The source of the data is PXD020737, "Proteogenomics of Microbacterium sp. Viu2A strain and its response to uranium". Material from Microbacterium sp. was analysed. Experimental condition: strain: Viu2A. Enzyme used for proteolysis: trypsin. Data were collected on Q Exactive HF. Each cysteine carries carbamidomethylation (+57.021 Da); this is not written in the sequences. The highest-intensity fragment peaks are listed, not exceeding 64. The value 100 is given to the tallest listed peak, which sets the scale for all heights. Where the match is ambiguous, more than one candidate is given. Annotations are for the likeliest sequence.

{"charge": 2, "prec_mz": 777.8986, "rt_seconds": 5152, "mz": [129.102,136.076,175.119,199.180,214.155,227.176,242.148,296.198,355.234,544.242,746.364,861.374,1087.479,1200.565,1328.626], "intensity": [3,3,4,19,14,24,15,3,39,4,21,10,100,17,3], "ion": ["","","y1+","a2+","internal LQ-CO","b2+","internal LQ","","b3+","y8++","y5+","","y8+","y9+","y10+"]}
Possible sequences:
  LLQLPEDWQQER (0.99)
Formula: C69H107N19O22; Calculated monoisotopic mass: 1553.7838 Da; Explained intensity: 93%; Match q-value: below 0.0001; Protein match: Bifunctional phosphoribosylaminoimidazolecarboxamide formyltransferase/IMP cyclohydrolase (purH, A0ACD4B8Z2)